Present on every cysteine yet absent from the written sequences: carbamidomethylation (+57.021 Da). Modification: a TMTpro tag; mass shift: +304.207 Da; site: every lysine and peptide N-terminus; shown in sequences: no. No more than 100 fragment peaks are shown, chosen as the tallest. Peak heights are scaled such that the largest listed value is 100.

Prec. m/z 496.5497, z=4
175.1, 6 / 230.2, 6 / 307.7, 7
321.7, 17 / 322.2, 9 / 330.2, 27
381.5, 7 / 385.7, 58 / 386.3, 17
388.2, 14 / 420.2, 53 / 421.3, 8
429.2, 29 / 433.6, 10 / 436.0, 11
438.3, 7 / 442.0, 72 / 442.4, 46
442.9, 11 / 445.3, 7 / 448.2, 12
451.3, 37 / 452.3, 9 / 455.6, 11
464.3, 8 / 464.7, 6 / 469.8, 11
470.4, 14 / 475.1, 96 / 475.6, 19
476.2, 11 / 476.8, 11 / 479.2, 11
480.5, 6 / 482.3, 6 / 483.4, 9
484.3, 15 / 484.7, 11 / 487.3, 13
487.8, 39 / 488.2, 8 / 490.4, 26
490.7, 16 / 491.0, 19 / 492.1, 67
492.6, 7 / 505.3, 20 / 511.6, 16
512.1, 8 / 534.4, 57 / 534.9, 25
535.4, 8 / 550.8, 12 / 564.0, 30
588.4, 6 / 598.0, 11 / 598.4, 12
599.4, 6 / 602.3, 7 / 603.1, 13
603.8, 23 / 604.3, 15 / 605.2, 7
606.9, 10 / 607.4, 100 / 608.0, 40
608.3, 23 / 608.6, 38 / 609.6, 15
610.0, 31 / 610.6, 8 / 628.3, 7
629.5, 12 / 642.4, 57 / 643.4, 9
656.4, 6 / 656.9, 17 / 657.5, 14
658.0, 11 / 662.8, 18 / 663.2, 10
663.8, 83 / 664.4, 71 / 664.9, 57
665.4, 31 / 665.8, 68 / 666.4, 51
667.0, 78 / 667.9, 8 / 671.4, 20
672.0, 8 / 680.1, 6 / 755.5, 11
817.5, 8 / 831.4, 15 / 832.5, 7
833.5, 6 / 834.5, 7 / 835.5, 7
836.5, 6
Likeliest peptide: ISHQSQDKK (fairly confident, 95%)
Modified residues: only the fixed ones
Chemical formula: C68[13C]21H150N18[15N]6O25
Intensity explained: 22%
Backbone bonds with an ion: 6 of 8
Protein: 14 kDa phosphohistidine phosphatase (PHPT1, Q9NRX4)
Residues: 79-87
Labelled peaks: 321.7 is b3++; 385.7 is b4++; 429.2 is b5++; 451.3 is y1; 452.3 is y1 iso1; 487.3 is b2-H2O; 492.1 is parent-H2O++++; 505.3 is b2; 550.8 is b7++; 564.0 is y4++; 607.4 is y5++; 642.4 is b3; 643.4 is b3 iso1; 671.4 is y6++

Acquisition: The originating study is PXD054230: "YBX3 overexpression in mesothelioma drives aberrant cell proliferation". Organism of origin: Homo sapiens. The study examines changes in RNA-binding proteins in malignant pleural mesothelioma using orthogonal organic phase separation (OOPS). Interfaces (RNA-bound proteins) and inputs (total proteome) of three patient-derived mesothelioma cell lines and healthy primary control cells grown under standard conditions were TMT-multiplexed and analysed, with each deposited result covering all cell lines. Recorded for this sample: material: cultured cells; mixed conditions: mesothelioma patient-derived cell lines 7T, 8T, 13T and healthy primary control cells. Digestion was done with trypsin. Recorded with CID fragmentation (instrument: Orbitrap Fusion Lumos). Fragment m/z values are accurate only to about 0.5.